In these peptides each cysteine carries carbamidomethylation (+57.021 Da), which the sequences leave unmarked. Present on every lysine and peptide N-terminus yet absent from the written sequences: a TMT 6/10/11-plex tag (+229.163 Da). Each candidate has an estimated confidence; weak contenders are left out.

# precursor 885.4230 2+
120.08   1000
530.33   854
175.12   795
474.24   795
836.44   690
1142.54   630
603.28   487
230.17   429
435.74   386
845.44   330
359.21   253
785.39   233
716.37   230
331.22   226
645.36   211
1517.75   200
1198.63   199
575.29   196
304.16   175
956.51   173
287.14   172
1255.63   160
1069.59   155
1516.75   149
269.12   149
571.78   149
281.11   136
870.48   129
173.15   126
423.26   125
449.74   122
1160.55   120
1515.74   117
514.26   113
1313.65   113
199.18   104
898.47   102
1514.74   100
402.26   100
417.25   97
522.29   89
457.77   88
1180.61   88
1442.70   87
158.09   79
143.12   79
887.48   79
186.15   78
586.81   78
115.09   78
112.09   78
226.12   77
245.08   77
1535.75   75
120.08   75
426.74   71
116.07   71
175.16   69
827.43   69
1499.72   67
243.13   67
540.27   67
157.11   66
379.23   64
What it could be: {"EDEIS(ph)LEDLIER": "very high"}
Modifications: phosphorylation on S5; Elemental formula: C69[13C]4H122N16[15N]O31P; Calculated mass: 1768.8335 Da; Precursor error: -1.1 ppm; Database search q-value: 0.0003; From protein: Zinc finger CCCH domain-containing protein 15 (ZC3H15, Q8WU90); Organism: Homo sapiens; Neutral mass: 1768.831 Da; Order not shown by the fragments: L6-E7
Interpreted peaks: {"530.33": "y4", "175.12": "y1", "474.24": "b2", "836.44": "prec-98^2+", "1142.54": "b8-98", "603.28": "b3", "230.17": "tag ion", "359.21": "b1", "785.39": "b5-98", "716.37": "b4", "331.22": "a1", "645.36": "y5", "1198.63": "y10-98", "575.29": "a3", "304.16": "y2", "956.51": "y8-98", "287.14": "y2-17", "1255.63": "b9-98", "1069.59": "y9-98", "1313.65": "y11-98", "898.47": "b6-98", "417.25": "y3", "158.09": "y1-17", "887.48": "y7", "112.09": "imm(R-17)", "245.08": "int DE", "243.13": "int EI", "157.11": "y1-18"}

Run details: The biological source of the sample is Homo sapiens. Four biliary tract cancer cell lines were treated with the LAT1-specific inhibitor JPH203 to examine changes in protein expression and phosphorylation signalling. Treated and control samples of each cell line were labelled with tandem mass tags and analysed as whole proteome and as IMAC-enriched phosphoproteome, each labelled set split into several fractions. Recorded for this sample: strain: KKU-055; material: biliary tract cancer cells; extract: IMAC phosphopeptide enrichment. The peptides result from digestion with trypsin. Spectra were acquired on Q Exactive.